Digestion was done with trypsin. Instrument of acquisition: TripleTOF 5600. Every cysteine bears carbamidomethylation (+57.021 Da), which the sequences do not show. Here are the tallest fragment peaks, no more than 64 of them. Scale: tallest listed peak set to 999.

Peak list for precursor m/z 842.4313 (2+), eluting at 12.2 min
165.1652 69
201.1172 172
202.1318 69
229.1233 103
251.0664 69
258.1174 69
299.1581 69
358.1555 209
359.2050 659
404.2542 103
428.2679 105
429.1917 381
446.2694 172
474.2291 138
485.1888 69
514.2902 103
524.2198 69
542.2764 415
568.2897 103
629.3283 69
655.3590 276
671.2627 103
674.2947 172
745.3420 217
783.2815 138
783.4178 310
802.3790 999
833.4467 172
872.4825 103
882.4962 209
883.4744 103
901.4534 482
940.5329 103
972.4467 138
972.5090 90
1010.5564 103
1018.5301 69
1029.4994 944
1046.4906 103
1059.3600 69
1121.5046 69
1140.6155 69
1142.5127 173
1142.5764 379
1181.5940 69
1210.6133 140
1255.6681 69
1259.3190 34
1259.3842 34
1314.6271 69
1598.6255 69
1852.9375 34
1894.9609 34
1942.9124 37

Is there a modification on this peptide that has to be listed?
The answer is no.

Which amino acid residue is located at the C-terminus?
It is arginine (R).

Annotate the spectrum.
y8 (802.3790), y11 (1029.4994), y3 (359.2050), y9 (901.4534), b5 (542.2764), b4 (429.1917), y12 (1142.5764), b8 (783.4178), b6 (655.3590), y7 (745.3420), b3 (358.1555), b9 (882.4962), b13 (1210.6133), y4 (474.2291), b11 (1010.5564), y13 (1255.6681)

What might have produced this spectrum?
DIEAILGAVGAEADPSR
P(correct): 0.99

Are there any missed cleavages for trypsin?
None present.

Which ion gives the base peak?
The peak at m/z 802.3790 is the ion y8, which here means the last 8 residues (GAEADPSR), charge 1+.

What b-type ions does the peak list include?
b3, b4, b5, b6, b8, b9, b11 and b13.